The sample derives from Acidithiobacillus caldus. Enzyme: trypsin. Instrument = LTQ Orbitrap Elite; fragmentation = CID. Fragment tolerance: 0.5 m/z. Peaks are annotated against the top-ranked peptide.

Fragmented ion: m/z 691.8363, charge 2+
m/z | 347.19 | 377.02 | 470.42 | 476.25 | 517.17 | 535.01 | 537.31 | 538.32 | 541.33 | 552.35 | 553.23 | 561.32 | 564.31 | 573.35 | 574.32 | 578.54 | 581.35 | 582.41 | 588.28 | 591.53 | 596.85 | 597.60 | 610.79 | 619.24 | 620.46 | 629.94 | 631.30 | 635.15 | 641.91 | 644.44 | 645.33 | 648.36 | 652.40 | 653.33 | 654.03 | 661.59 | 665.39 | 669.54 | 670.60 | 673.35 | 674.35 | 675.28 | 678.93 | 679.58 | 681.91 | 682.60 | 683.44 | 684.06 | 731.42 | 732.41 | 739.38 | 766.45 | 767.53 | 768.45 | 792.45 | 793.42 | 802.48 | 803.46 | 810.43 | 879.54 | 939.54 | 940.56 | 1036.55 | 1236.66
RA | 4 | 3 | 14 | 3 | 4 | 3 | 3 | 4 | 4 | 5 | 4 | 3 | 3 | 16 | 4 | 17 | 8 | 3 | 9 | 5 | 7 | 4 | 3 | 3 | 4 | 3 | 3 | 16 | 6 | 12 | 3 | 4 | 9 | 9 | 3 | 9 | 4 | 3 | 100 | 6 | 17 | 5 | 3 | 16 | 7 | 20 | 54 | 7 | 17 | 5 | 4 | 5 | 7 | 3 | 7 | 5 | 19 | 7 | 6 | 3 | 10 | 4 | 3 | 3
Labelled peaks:
y3 +AEK	347.19
y4 +E	476.25
y5 +P	573.35
y6 +A	644.44
y7 +S	731.42
y8 +A	802.48
y9 +H	939.54
y9²⁺	470.42
y11²⁺ +SE	578.54
y12²⁺ +L	635.15
b5	581.35
b6 +A	652.40
b7 +S	739.38
b8 +A	810.43
b10 +PE	1036.55
b12 +AE	1236.66
b8-H2O	792.45
a9	879.54
y5 M+1	574.32
b5 M+1	582.41
y6 M+1	645.33
y7 M+1	732.41
y8 M+1	803.46
y9 M+1	940.56
Top hit: (+43.01)-ALSEHASAPEAEK (0.85)
PTMs: carbamylation on the N-terminus | Elemental formula: C57H91N17O23 | Calculated monoisotopic mass: 1381.6474 Da | Precursor error: +7.7 ppm | Bond coverage: 10 of 12 | Protein's organism: Acidithiobacillus caldus | Measured neutral mass: 1381.658 Da | Stretches of unproven order: S3-E4, A11-E12